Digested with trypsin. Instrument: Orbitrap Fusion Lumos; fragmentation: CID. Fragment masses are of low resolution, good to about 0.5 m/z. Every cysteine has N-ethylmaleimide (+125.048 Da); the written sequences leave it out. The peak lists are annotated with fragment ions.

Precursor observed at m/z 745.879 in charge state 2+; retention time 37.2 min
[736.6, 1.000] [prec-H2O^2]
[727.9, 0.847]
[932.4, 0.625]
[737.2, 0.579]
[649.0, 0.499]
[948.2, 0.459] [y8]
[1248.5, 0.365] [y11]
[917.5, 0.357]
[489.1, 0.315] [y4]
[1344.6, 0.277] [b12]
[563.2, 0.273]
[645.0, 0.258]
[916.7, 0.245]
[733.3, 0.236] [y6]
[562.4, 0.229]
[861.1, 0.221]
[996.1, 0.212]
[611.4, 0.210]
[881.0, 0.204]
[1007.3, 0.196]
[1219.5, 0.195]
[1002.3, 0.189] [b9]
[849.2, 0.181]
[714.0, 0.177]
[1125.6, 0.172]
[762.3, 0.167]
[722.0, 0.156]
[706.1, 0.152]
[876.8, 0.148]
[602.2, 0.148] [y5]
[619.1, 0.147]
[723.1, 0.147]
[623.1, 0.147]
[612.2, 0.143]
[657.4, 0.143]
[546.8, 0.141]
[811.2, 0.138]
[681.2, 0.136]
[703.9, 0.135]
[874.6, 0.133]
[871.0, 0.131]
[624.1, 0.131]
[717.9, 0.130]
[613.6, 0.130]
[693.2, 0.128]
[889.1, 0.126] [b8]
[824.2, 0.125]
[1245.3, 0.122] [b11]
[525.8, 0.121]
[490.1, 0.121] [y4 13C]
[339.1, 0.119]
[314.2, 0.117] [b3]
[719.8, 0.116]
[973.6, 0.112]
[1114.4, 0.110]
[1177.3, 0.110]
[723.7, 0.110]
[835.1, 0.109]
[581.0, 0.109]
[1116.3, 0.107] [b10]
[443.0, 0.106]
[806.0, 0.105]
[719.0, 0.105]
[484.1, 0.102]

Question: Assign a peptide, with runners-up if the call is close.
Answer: {"IEATQSQMLNEVK": "99%"}